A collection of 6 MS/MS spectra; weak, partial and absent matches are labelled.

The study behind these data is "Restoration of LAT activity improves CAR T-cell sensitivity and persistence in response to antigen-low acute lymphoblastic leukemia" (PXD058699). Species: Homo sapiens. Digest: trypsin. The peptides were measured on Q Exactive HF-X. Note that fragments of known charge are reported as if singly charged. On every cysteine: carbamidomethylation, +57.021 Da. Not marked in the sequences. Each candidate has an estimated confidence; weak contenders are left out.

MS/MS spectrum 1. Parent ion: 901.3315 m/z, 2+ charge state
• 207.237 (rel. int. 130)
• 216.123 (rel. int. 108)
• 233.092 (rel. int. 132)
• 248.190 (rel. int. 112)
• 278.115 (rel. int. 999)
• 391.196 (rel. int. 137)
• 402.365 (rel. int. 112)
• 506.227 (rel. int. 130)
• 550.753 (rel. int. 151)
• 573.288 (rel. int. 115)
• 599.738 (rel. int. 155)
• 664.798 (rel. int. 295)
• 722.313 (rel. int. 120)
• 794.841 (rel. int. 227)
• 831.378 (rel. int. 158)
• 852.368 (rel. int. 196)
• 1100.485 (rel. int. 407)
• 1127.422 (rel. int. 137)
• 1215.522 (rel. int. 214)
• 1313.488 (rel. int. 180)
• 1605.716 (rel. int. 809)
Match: YNLDAS(ph)EEEDS(ph)NKK - probable
Intensity explained: 40%; Organism: Homo sapiens; Precursor neutral mass: 1800.648 Da; Order not fixed by the main ion series: Y1-N2, A5-K14
Ions assigned:
m/z 278.115: b2
m/z 391.196: b3
m/z 506.227: b4
m/z 573.288: y5-H3PO4
m/z 599.738: y10-H3PO4²⁺
m/z 831.378: y7-H3PO4
m/z 1127.422: y9-H3PO4
m/z 1313.488: y11-H3PO4

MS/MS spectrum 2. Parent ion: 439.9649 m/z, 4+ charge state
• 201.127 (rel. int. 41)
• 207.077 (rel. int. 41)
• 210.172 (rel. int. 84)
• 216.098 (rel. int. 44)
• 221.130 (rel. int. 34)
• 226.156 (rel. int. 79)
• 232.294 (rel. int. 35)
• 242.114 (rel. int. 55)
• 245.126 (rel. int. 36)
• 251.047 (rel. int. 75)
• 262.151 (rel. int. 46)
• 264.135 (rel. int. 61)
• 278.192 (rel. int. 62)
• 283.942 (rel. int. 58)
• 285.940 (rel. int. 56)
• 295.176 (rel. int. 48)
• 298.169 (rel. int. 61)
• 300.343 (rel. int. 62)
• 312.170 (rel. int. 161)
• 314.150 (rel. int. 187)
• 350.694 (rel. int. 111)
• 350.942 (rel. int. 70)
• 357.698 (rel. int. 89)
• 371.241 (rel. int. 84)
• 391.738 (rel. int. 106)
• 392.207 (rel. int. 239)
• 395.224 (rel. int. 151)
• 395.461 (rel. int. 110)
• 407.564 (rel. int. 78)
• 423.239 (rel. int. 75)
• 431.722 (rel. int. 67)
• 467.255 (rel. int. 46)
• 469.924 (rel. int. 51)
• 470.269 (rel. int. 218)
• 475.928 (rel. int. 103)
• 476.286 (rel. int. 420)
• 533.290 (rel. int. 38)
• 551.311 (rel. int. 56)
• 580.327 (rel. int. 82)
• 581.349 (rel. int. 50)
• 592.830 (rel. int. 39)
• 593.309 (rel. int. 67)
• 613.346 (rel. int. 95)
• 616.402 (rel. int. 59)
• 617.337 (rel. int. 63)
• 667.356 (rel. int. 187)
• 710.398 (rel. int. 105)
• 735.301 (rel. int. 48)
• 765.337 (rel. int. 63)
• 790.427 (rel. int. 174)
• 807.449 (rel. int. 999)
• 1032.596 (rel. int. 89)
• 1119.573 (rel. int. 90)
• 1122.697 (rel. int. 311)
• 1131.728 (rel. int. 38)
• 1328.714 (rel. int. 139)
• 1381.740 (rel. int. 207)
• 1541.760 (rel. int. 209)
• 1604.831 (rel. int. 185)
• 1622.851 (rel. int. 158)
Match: QSPGSTS(ph)PKPPHTLSR - probable
Intensity explained: 37%; Organism: Homo sapiens; Precursor neutral mass: 1755.830 Da; Order not fixed by the main ion series: Q1-S2, P3-S7, P8-K9, T13-L14, S15-R16
Ions assigned:
m/z 216.098: b2
m/z 242.114: int SPG
m/z 245.126: y2-NH3
m/z 262.151: y2
m/z 298.169: y5-H2O²⁺
m/z 395.224: y7-H2O²⁺
m/z 476.286: y4
m/z 551.311: y10-H3PO4²⁺
m/z 613.346: y5
m/z 710.398: y6
m/z 790.427: y7-NH3
m/z 807.449: y7
m/z 1032.596: y9
m/z 1541.760: y14

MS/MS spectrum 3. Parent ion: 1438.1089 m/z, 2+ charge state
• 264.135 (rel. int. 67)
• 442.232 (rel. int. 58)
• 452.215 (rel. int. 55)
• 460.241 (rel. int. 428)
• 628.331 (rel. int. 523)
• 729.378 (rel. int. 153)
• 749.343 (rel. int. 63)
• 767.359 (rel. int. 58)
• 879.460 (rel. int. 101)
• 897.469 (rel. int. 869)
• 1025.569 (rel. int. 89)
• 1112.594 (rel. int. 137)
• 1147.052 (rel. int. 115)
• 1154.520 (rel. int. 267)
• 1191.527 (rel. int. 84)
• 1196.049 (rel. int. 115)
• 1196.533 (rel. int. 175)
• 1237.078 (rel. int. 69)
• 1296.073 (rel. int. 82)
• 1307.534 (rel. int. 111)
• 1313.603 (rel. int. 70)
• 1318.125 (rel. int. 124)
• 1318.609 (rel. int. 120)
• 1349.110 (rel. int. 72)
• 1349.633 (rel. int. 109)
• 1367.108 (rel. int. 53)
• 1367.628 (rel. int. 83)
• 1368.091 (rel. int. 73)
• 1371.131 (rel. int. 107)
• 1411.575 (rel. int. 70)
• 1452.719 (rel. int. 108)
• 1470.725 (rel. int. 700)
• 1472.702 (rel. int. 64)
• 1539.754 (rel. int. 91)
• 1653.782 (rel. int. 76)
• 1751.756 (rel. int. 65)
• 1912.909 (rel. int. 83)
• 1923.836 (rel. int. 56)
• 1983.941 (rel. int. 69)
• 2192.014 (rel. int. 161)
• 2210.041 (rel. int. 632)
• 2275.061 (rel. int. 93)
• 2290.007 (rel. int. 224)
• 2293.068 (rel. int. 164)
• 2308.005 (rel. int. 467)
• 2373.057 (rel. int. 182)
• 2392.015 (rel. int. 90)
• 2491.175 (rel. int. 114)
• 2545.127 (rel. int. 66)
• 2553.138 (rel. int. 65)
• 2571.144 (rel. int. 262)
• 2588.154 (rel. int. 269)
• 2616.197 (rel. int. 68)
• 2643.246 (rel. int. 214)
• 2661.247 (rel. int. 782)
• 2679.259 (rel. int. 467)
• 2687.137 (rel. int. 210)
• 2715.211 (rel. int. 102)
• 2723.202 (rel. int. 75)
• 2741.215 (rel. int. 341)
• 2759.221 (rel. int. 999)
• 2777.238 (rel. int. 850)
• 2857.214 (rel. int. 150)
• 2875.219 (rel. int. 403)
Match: TSPTT(ph)PEASATNS(ph)PCTSKPATPAPSEK - likely; alternatively TS(ph)PTTPEASATNS(ph)PCTSKPATPAPSEK - unlikely; alternatively T(ph)SPTTPEASATNS(ph)PCTSKPATPAPSEK - unlikely
Same sequence; the site is what is uncertain.
Organism: Homo sapiens; Precursor neutral mass: 2874.203 Da
Ions assigned (best match):
m/z 442.232: y4-H2O
m/z 460.241: y4
m/z 628.331: y6
m/z 729.378: y7
m/z 767.359: b8-H3PO4
m/z 879.460: y9-H2O
m/z 897.469: y9
m/z 1025.569: y10
m/z 1112.594: y11
m/z 1154.520: y22²⁺
m/z 1452.719: y14-H2O
m/z 1470.725: y14
m/z 1539.754: y15-H3PO4
m/z 1653.782: y16-H3PO4
m/z 1751.756: y16
m/z 1912.909: y19-H3PO4
m/z 1923.836: y18
m/z 1983.941: y20-H3PO4
m/z 2210.041: y22-H3PO4
m/z 2290.007: y22-H2O
m/z 2308.005: y22
m/z 2687.137: y25
m/z 2875.219: prec

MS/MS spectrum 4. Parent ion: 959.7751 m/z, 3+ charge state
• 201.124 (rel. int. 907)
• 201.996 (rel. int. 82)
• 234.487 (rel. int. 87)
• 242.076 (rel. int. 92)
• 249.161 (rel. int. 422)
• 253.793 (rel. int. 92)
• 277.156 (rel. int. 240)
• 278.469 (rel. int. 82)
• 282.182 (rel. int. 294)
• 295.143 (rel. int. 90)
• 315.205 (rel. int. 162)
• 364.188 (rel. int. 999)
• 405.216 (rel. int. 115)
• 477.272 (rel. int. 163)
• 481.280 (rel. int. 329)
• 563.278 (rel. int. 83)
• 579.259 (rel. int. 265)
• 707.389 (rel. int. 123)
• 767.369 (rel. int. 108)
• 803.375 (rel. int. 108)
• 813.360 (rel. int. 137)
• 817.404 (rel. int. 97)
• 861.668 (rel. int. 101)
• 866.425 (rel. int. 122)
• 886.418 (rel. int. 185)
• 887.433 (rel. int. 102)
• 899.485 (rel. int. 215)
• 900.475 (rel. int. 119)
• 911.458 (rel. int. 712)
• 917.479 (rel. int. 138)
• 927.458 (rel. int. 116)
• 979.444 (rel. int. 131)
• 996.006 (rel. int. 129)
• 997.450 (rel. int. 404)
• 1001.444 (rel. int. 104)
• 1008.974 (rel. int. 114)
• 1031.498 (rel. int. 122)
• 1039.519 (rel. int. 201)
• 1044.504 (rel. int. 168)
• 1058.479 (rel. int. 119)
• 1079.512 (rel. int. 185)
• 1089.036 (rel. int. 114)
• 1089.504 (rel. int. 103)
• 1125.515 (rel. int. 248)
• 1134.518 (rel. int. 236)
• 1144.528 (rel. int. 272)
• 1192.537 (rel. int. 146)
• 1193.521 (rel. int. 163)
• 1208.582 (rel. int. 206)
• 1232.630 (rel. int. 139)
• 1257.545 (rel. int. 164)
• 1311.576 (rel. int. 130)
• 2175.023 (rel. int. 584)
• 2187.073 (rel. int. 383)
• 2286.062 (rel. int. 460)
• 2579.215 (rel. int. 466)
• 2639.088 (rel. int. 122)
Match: TVYLQSALS(ph)SSTSAEKFPSPHPS(ph)PAK - unlikely; alternatively TVYLQSALSSSTS(ph)AEKFPSPHPS(ph)PAK - unlikely; alternatively TVYLQSALSSS(ph)TSAEKFPSPHPS(ph)PAK - unlikely; alternatively TVYLQSALSS(ph)STSAEKFPSPHPS(ph)PAK - unlikely
Same sequence; the site is what is uncertain.
Precursor neutral mass: 2876.303 Da
Ions assigned (best match):
m/z 201.124: b2
m/z 249.161: int YL-CO
m/z 277.156: int YL
m/z 315.205: y3
m/z 364.188: b3
m/z 405.216: int YLQ
m/z 477.272: b4
m/z 481.280: y5-H3PO4
m/z 579.259: y5
m/z 813.360: y7
m/z 899.485: y9-H3PO4
m/z 979.444: y9-H2O
m/z 997.450: y9
m/z 1008.974: y19-H3PO4²⁺
m/z 1044.504: y20-H3PO4²⁺
m/z 1144.528: y10
m/z 1192.537: y22-NH3²⁺
m/z 1208.582: y23-H3PO4²⁺
m/z 1257.545: y23²⁺
m/z 2175.023: y21-H3PO4
m/z 2579.215: y24-H3PO4

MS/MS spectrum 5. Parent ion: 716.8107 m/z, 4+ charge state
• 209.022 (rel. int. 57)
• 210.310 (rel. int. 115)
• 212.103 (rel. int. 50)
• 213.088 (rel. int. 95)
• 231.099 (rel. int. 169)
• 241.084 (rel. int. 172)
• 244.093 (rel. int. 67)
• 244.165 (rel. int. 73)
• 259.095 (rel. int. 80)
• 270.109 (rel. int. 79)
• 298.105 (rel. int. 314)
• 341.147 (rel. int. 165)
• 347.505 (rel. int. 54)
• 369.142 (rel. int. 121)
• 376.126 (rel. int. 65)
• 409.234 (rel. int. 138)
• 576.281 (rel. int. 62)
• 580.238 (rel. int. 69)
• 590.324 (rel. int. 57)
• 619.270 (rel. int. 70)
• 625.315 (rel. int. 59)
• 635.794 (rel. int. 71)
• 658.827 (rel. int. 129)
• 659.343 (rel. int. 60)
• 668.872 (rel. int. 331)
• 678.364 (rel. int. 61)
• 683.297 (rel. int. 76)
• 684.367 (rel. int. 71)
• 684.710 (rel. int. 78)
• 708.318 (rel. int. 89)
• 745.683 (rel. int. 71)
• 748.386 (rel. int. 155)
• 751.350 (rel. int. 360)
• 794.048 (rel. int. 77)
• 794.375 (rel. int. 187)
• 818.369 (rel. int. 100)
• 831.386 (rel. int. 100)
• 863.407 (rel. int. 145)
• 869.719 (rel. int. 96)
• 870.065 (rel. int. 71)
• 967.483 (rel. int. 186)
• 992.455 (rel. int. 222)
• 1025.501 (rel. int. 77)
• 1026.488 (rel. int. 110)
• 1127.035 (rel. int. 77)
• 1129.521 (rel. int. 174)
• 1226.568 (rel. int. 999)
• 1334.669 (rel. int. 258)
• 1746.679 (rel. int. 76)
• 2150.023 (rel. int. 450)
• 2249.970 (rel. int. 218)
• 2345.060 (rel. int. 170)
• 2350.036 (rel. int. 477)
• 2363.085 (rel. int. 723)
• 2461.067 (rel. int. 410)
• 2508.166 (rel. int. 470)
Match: EEGAQTLEEDRAQT(ph)PHEDGGPQPHR - likely; alternatively EEGAQT(ph)LEEDRAQTPHEDGGPQPHR - unlikely
Same sequence; the site is what is uncertain.
Organism: Homo sapiens; Precursor neutral mass: 2863.214 Da
Ions assigned (best match):
m/z 212.103: int GGP
m/z 231.099: a2
m/z 241.084: b2-H2O
m/z 259.095: b2
m/z 298.105: b3-H2O
m/z 369.142: b4-H2O
m/z 409.234: y3
m/z 748.386: y7
m/z 863.407: y8
m/z 992.455: y9
m/z 1129.521: y10
m/z 1226.568: y11
m/z 2350.036: y20
m/z 2461.067: y21-NH3
m/z 2508.166: y23-H3PO4

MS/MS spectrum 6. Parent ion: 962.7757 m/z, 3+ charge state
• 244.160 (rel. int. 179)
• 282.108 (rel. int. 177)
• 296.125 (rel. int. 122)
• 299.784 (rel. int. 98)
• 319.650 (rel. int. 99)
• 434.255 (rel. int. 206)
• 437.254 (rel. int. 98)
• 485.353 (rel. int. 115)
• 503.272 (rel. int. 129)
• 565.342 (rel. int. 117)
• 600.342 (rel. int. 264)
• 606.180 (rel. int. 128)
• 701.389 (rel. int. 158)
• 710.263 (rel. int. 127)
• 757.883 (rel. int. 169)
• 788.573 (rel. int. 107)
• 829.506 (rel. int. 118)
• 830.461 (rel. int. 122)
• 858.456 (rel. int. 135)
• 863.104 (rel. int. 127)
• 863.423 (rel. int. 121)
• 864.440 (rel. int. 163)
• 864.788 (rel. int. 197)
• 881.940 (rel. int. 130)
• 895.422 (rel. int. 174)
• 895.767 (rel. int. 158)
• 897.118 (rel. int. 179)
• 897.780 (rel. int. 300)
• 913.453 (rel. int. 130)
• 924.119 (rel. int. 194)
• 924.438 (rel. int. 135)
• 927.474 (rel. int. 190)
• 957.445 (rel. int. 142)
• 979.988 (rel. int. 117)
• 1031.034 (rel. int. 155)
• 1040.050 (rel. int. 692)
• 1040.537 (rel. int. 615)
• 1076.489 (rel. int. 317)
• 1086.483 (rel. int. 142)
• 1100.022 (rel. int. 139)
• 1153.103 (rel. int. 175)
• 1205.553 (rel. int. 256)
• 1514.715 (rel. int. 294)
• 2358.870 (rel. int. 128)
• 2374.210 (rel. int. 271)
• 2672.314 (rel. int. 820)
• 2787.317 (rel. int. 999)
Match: DS(ph)PDSPEPPNKKPLVEMDETPQVEK - possible; alternatively DSPDS(ph)PEPPNKKPLVEMDETPQVEK - possible
Same sequence; the site is what is uncertain.
Organism: Homo sapiens; Precursor neutral mass: 2885.305 Da
Ions assigned (best match):
m/z 282.108: b3-H3PO4
m/z 437.254: int PPNK
m/z 600.342: y5
m/z 701.389: y6
m/z 710.263: b7-H3PO4
m/z 757.883: y13²⁺
m/z 924.438: y24³⁺
m/z 979.988: b18-H3PO4²⁺
m/z 1031.034: y18-H2O²⁺
m/z 1040.050: y18²⁺
m/z 1076.489: y9
m/z 1153.103: y20²⁺
m/z 1205.553: y10
m/z 2374.210: y21-H2O